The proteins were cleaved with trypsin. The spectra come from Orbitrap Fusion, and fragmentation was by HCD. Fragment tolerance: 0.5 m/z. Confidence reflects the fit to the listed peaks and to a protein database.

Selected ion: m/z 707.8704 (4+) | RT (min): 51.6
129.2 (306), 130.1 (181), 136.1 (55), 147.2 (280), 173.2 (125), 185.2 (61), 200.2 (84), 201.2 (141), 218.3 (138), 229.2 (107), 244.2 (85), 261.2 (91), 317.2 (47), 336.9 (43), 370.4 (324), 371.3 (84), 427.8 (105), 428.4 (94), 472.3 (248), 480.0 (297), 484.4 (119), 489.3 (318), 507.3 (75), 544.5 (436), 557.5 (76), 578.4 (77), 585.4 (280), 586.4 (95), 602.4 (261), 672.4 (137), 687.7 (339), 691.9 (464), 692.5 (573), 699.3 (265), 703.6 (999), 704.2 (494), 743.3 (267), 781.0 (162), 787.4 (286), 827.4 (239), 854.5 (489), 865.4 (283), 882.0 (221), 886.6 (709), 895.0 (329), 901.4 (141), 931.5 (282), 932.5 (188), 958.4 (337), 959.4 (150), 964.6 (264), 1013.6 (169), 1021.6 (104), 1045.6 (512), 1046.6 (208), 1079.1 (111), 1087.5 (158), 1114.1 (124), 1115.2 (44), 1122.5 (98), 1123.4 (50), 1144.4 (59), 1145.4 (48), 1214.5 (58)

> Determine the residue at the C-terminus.
The residue is lysine (K).

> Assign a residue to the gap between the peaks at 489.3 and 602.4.
The match is leucine or isoleucine (L/I): gap 113.1, residue mass 113.1.

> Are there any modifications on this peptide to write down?
Yes. Modification entry: oxidation on M12.

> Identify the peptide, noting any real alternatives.
RTLTISDNGVGM[Oxidation]TRDEVIDHLGTIAK
Conf.: confident, 99%
Could also be: none

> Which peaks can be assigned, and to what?
mz,ion
129.2,a1 or y1-H2O
147.2,y1
200.2,y2-H2O
201.2,y2-NH3
218.3,y2
336.9,b6²⁺
370.4,y7²⁺
427.8,y8²⁺
472.3,b4
480.0,b9²⁺
484.4,y9²⁺
489.3,y5
507.3,b14³⁺
585.4,b5
586.4,b5 iso1
602.4,y6
672.4,b6
703.6,precursor-H2O⁴⁺
787.4,b7
854.5,y8
882.0,b16²⁺
886.6,y16²⁺
895.0,b25³⁺
901.4,b8
931.5,b17²⁺
958.4,b9
959.4,b9 iso1
964.6,y18²⁺
1021.6,y19²⁺
1045.6,b19²⁺
1079.1,y20²⁺
1122.5,y21²⁺

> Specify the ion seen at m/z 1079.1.
m/z 1079.1 is identified as y20²⁺, representing the last 20 residues (DNGVGMTRDEVIDHLGTIAK), charge 2+.

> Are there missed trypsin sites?
2, located after R1 and R14.